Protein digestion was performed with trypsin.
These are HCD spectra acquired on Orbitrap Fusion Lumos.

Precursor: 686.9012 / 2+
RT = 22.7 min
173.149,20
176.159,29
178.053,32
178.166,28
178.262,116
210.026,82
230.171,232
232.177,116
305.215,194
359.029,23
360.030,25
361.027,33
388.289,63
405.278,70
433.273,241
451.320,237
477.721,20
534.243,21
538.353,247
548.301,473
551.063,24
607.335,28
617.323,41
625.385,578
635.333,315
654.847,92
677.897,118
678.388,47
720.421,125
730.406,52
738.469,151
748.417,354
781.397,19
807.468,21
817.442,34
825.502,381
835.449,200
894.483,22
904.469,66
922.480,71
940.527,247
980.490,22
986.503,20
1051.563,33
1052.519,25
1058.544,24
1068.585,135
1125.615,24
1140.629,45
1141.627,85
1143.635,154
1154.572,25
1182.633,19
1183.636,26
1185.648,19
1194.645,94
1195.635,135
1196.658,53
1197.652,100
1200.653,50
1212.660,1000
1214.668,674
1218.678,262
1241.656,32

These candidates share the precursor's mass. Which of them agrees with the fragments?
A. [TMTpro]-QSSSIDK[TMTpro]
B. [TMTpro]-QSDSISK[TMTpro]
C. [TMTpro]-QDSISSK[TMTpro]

Option C.

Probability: 95%
Fragment ions:
mz,ion
305.215,intact tag
405.278,a1
433.273,b1
451.320,y1
538.353,y2
548.301,b2
607.335,a3
617.323,b3-H2O
625.385,y3
635.333,b3
677.897,precursor-H2O++
678.388,precursor-NH3++
720.421,a4
730.406,b4-H2O
738.469,y4
748.417,b4
817.442,b5-H2O
825.502,y5
835.449,b5
894.483,a6
904.469,b6-H2O
922.480,b6
940.527,y6